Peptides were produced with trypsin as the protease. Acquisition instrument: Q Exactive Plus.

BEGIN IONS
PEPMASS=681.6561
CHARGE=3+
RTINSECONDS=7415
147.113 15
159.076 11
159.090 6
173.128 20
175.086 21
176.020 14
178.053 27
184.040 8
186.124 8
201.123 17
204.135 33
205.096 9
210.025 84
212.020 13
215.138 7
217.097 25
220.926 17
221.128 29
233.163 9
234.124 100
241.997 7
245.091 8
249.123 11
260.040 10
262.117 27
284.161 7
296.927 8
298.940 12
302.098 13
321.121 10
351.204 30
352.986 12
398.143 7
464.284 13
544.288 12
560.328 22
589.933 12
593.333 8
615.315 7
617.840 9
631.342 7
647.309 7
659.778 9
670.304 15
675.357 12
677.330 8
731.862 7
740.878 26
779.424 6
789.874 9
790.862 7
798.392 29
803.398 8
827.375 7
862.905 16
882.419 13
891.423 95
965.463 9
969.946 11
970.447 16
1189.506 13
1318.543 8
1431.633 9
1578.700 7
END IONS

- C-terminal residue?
  K = lysine.

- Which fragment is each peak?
  m/z 147.113: y_1
m/z 186.124: y_2-H2O
m/z 204.135: y_2
m/z 205.096: int. FG
m/z 234.124: a_2
m/z 245.091: b_2-NH3
m/z 262.117: b_2
m/z 302.098: int. GED
m/z 351.204: y_3
m/z 464.284: y_4
m/z 560.328: y_9++
m/z 593.333: y_5
m/z 617.840: y_10++
m/z 675.357: y_11++
m/z 731.862: y_12-H2O++
m/z 740.878: y_12++
m/z 789.874: y_13-NH3++
m/z 798.392: y_13++
m/z 862.905: y_14++
m/z 882.419: y_15-H2O++
m/z 891.423: y_15++

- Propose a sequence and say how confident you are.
  NFGEDMDDERLKELFGK
Reliability: high